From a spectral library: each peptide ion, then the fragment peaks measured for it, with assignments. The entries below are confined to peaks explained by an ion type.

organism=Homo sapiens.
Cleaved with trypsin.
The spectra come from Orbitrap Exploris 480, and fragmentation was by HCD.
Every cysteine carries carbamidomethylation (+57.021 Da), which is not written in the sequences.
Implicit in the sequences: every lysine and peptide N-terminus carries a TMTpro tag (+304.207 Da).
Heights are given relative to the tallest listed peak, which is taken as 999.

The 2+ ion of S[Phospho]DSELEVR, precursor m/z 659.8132
112.087	57	imm. R-NH3
158.093	84	y1-NH3+
175.119	399	y1+
243.135	55	internal EL
257.161	54	y2-NH3+
274.187	470	y2+
305.215	162	cleaved tag
403.231	39	y3+
489.264	114	b2-H3PO4+
516.314	220	y4+
610.826	999	precursor-H3PO4++
705.339	193	b4-H3PO4+
714.379	59	y6-H2O+
732.389	458	y6+
803.318	56	b4+
818.424	104	b5-H3PO4+
830.389	52	y7-NH3+
847.417	80	y7+
947.462	186	b6-H3PO4+
Confidence in the match: 99%